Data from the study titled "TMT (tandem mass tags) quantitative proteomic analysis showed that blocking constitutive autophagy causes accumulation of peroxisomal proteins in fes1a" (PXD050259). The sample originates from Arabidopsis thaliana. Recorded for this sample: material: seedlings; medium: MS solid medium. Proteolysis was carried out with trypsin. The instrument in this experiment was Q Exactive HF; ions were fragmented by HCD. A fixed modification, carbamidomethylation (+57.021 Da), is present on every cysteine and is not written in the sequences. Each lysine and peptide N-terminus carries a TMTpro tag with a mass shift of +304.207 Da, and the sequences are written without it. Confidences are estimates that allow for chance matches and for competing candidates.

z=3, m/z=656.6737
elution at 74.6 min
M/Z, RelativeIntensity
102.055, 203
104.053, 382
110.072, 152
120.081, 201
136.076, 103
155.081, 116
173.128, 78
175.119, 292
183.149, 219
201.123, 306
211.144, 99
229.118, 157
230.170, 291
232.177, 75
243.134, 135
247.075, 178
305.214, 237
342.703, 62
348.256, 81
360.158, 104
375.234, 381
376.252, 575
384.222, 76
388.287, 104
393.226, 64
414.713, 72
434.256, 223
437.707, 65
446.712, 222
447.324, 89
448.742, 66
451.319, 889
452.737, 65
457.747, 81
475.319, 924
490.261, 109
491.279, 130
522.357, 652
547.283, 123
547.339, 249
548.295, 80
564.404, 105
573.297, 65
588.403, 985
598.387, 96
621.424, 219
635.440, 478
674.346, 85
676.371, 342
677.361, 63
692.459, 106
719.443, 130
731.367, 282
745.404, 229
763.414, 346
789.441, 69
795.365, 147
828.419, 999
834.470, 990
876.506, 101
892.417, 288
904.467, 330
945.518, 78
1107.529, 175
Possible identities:
- AVLMDLEPGTM[Oxidation]DSLR (50%)
- AVLMDLEPGTM[Oxidation]DSIR (50%)
The I/L forms fit the peaks equally well.
Peaks accounted for under the best match:
- imm E, 102.055
- imm M, 104.053
- y1, 175.119
- tag ion, 305.214
- a1, 348.256
- int(LMD), 360.158
- y3, 375.234
- b1, 376.252
- y8-CH4SO^2, 414.713
- y8-H2O^2, 437.707
- y8^2, 446.712
- a2, 447.324
- b2, 475.319
- y4, 490.261
- y5-CH4SO, 573.297
- b3, 588.403
- y6-CH4SO, 674.346
- b4, 719.443
- y7-CH4SO, 731.367
- y7, 795.365
- y8-CH4SO, 828.419
- b5, 834.470
- y8, 892.417